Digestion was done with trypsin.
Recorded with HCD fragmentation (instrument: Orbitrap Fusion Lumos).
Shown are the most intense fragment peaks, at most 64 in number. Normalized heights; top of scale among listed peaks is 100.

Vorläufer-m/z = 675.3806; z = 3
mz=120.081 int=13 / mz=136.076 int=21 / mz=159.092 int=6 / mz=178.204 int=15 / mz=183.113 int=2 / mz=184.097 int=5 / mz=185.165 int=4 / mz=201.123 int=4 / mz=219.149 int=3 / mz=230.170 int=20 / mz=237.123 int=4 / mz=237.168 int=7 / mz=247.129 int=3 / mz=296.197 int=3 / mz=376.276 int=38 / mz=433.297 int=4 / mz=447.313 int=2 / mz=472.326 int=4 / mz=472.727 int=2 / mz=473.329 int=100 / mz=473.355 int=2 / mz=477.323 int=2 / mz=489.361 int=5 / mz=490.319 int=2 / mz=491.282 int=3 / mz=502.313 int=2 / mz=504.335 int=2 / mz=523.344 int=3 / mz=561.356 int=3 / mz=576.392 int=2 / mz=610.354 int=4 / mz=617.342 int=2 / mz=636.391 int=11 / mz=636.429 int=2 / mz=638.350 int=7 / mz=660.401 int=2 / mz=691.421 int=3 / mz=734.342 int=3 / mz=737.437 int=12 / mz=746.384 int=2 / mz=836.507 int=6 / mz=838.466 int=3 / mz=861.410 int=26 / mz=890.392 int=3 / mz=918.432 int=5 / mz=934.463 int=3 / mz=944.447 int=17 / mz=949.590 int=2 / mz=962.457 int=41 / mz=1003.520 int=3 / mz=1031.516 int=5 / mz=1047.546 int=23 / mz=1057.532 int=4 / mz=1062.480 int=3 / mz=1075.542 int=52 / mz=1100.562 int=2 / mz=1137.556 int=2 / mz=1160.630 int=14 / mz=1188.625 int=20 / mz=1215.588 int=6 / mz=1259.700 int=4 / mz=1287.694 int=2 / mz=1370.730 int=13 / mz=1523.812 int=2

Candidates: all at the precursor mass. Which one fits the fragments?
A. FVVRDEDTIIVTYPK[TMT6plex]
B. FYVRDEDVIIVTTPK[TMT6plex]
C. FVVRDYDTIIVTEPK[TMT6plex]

Chosen: A (FVVRDEDTIIVTYPK[TMT6plex]).

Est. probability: 0.99
Ions assigned: {"473.329": "y2", "1075.542": "b9", "962.457": "b8", "376.276": "y1", "861.410": "b7", "1047.546": "a9", "136.076": "imm Y", "230.170": "intact tag", "1188.625": "b10", "944.447": "b8-H2O", "1160.630": "a10", "120.081": "imm F", "1370.730": "b12-H2O", "737.437": "y4", "636.391": "y3", "237.168": "y2++", "836.507": "y5", "1057.532": "b9-H2O", "1259.700": "a11", "201.123": "internal VT", "934.463": "a8", "219.149": "a2", "183.113": "internal VT-H2O", "1287.694": "b11", "746.384": "b6", "472.727": "b8-H2O++", "502.313": "b4", "617.342": "b5", "949.590": "y6"}